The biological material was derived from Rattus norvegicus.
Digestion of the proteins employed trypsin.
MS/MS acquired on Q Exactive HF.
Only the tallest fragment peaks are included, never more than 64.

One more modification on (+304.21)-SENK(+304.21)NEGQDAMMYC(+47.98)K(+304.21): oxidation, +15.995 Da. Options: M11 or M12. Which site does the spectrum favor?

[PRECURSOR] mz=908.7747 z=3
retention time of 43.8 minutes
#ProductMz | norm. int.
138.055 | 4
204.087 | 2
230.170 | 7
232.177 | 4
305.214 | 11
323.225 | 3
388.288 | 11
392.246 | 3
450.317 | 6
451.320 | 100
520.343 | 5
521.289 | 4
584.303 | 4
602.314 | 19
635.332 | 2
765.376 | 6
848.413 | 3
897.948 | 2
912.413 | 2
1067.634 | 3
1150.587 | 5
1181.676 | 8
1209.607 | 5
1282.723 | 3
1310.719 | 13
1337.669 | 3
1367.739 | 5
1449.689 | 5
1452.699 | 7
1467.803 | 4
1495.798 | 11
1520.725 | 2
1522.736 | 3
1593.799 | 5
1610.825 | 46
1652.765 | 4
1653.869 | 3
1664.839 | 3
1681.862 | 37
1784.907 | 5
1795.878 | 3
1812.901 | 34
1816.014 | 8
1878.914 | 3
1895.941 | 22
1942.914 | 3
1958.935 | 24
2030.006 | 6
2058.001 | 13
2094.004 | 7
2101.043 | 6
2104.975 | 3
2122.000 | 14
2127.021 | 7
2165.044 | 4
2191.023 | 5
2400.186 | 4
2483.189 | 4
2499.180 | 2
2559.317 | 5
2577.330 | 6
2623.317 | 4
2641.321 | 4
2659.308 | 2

A fit to y(4) at 912.413 and b(11) at 1812.901 is obtained with M12 and not with M11. The modification sits at M12, so the peptide is (+304.21)-SENK(+304.21)NEGQDAMM(+15.99)YC(+47.98)K(+304.21).

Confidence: 0.90
Peak labels:
451.320: y(1)
1610.825: b(9)
1681.862: b(10)
1812.901: b(11)
1895.941: b(12)-64
602.314: y(2)
1310.719: b(6)
305.214: tag ion
1495.798: b(8)
1181.676: b(5)
765.376: y(3)
1367.739: b(7)
1784.907: a(11)
1593.799: b(9)-17
1467.803: a(8)
584.303: y(2)-18
521.289: b(2)
392.246: b(1)
2104.975: b(13)-18
1795.878: b(11)-17
1653.869: a(10)
1664.839: b(10)-17
1282.723: a(6)
848.413: y(4)-64
1942.914: b(12)-17
1067.634: b(4)
897.948: b(11)-18^2
635.332: b(3)
912.413: y(4)